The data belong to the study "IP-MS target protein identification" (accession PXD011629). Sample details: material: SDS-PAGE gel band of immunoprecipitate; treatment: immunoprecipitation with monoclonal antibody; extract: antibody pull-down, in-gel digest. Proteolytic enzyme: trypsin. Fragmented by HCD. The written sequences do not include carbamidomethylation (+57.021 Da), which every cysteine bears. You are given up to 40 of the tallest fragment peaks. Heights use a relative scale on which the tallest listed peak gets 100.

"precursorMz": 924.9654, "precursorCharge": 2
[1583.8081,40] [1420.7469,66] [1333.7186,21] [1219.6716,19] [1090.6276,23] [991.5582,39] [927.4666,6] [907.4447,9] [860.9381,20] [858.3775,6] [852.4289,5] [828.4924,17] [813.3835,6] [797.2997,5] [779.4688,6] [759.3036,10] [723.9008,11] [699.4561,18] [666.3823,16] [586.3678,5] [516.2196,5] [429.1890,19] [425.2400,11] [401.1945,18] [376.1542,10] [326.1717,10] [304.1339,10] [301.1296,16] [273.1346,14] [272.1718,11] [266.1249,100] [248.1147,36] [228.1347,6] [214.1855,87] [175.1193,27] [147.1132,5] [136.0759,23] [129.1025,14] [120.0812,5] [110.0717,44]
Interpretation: GAHYSNEVYELAQVLR
ID confidence: high, 99%
Alternative assignments: nothing close
Modifications: none
Calculated mass: 1847.9166 Da
Precursor error: -0.2 ppm
Intensity explained: 73%
Protein match: GTPase IMAP family member 1 (GIMAP1, Q8WWP7)
Location: 217-232
Organism: Homo sapiens
Residues whose order the peaks leave open: G1-A2, A12-L15
Fragment annotation: b3 266.1249 | y12 1420.7469 | immonium H 110.0717 | y13 1583.8081 | y8 991.5582 | b3-H2O 248.1147 | y1 175.1193 | immonium Y 136.0759 | y9 1090.6276 | y11 1333.7186 | y14^2 860.9381 | y10 1219.6716 | b4 429.1890 | a4 401.1945 | y6 699.4561 | y7 828.4924 | int. HY 301.1296 | int. HY-CO 273.1346 | b7 759.3036 | b8 858.3775 | int. QV 228.1347 | b5 516.2196 | y5 586.3678 | y14-NH3^2 852.4289